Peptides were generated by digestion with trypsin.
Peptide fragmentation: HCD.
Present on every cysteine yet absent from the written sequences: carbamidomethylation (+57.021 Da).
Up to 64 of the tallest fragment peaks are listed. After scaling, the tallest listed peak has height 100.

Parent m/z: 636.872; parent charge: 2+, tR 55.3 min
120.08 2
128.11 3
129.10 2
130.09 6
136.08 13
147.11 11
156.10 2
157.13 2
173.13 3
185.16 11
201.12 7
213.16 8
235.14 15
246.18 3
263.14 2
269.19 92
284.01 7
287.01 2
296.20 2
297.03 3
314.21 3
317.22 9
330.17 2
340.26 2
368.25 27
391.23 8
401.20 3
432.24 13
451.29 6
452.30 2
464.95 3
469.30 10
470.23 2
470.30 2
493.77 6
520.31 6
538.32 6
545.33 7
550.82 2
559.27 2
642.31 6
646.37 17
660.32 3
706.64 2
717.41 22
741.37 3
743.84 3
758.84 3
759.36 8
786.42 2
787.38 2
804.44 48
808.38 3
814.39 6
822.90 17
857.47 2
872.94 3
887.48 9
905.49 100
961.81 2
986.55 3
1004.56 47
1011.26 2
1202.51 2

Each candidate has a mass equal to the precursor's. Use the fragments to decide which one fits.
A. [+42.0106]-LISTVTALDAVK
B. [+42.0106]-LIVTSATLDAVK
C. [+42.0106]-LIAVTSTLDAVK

B fits best. Ion types: b and y; matched: 9 for A, 14 for B and 9 for C.

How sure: confident
Labelled peaks: 147.11 (y1), 246.18 (y2), 317.22 (y3), 432.24 (y4), 545.33 (y5), 646.37 (y6), 717.41 (y7), 804.44 (y8), 905.49 (y9), 1004.56 (y10), 156.10 (b1), 269.19 (b2), 368.25 (b3), 469.30 (b4), 129.10 (y1-H2O), 130.09 (y1-NH3), 887.48 (y9-H2O), 986.55 (y10-H2O), 493.77 (y10-H2O^2), 550.82 (y11-NH3^2), 451.29 (b4-H2O), 538.32 (b5-H2O), 128.11 (a1), 340.26 (a3), 173.13 (internal VT-CO), 185.16 (internal IV-CO), 201.12 (internal VT), 213.16 (internal IV), 296.20 (internal IVT-H2O), 314.21 (internal IVT), 401.20 (internal ATLD)